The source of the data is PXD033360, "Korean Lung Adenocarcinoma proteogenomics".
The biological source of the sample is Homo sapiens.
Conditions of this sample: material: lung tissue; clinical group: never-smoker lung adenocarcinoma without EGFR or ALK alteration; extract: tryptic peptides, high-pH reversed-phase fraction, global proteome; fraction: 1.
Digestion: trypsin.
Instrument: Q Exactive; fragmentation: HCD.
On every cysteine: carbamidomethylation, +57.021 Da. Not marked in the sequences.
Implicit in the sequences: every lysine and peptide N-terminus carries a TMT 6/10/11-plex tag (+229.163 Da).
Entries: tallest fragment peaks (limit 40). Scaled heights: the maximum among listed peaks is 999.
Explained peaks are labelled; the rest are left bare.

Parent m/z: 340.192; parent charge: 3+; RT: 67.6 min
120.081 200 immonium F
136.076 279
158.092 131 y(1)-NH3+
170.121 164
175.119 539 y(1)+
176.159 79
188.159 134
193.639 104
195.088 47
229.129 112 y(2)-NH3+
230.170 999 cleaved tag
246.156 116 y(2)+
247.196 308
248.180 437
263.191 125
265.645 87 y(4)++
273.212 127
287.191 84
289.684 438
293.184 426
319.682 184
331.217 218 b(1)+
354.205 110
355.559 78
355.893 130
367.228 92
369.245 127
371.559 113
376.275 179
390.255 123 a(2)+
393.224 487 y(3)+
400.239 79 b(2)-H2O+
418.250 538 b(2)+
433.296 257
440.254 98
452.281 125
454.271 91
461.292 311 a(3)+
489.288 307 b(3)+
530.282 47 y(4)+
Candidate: TSAHFAR
Confidence: 99%
Modifications: only the fixed ones
Chemical formula: C42[13C]4H72N13[15N]O12
Monoisotopic mass: 1017.5559 Da
Intensity explained: 50%
Protein match: Ankyrin repeat domain-containing protein 13A (ANKRD13A, Q8IZ07)
Position in protein: 388-394
Observed mass: 1017.554 Da
Order not shown by the fragments: none